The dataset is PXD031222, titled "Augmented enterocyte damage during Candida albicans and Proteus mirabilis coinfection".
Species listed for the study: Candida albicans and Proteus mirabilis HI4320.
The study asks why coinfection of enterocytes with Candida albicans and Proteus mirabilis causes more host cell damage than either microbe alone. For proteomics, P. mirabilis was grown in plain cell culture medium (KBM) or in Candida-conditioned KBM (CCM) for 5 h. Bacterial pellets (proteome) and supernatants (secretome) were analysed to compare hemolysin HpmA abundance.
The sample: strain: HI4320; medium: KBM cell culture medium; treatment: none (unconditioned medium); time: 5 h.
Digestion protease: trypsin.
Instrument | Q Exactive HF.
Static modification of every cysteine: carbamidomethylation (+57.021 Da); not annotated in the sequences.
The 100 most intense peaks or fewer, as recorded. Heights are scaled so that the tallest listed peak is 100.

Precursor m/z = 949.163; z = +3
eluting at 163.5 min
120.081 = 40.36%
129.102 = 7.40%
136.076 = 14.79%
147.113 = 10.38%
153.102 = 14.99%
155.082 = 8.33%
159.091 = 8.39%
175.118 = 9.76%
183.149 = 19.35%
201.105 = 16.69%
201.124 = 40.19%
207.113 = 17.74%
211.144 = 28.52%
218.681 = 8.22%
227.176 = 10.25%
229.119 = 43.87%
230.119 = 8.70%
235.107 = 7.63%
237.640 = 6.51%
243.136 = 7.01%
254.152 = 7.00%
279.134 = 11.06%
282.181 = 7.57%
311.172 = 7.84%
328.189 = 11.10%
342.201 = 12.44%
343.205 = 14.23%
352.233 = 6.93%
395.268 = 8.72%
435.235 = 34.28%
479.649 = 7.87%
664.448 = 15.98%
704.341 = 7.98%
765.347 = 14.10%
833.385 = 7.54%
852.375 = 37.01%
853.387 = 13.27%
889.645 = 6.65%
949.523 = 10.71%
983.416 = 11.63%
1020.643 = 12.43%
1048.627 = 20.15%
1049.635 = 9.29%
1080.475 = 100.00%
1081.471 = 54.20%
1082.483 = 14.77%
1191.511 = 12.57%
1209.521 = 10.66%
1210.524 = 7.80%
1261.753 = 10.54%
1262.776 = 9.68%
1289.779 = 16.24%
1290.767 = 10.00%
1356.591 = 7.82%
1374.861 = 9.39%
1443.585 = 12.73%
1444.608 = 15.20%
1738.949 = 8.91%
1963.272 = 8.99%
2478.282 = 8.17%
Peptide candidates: {"LPLALRPGMVIGALSFEPMSGSADRPY": "very strong"}
Mods: none
Calculated monoisotopic mass: 2844.4666 Da
Bonds covered: 13 of 26
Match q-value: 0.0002
Source protein: dCTP deaminase (dcd, B4ESY9)
Protein positions: 145-171
Taxon: Proteus mirabilis
Neutral mass: 2844.467 Da
Fragment ions:
120.081,F immonium
136.076,Y immonium
155.082,int. PG
183.149,a2
201.124,int. LS
207.113,int. SF-CO
211.144,b2
235.107,int. SF
279.134,y2
282.181,int. PLA
395.268,b4
435.235,y3
664.448,b6
765.347,y7
852.375,y8
983.416,y9
1020.643,a10
1048.627,b10
1049.635,b10 isotope
1080.475,y10
1081.471,y10 isotope
1082.483,y10 2nd isotope
1191.511,y11-H2O
1209.521,y11
1210.524,y11 isotope
1289.779,b13
1356.591,y12